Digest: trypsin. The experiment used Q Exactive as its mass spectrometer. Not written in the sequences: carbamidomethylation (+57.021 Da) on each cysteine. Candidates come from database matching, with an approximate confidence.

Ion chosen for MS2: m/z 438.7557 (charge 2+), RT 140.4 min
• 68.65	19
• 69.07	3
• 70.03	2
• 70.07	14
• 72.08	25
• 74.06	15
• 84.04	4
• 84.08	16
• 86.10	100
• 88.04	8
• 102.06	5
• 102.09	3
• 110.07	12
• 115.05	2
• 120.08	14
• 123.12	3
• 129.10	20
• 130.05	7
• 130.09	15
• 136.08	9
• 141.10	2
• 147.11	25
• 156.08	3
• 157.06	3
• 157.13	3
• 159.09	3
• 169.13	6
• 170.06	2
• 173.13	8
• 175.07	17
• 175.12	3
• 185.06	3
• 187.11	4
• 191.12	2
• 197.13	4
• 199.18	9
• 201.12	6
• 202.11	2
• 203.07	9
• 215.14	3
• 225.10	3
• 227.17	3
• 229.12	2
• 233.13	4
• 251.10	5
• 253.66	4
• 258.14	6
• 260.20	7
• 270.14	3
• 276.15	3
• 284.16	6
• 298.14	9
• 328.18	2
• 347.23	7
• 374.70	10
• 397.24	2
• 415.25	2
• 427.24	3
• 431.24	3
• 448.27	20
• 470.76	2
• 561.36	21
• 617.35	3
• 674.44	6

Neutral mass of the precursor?
875.497 Da, calculated as (m/z − 1.00728) × 2.

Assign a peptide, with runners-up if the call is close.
{"DSLITSLK": "near certain"}

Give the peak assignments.
74.06: imm. T, 84.08: imm. K-17, 86.10: imm. L/I, 88.04: a1, 129.10: y1-18, 130.09: y1-17, 147.11: y1, 173.13: internal SL-28, 175.07: a2, 185.06: b2-18, 197.13: internal IT-18, 199.18: internal LI-28, 201.12: internal SL, 203.07: b2, 215.14: internal IT, 227.17: internal LI, 260.20: y2, 298.14: b3-18, 347.23: y3, 415.25: internal SLIT, 448.27: y4, 561.36: y5, 674.44: y6

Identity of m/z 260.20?
m/z 260.20 is y2: the last 2 residues (LK), charge 1+.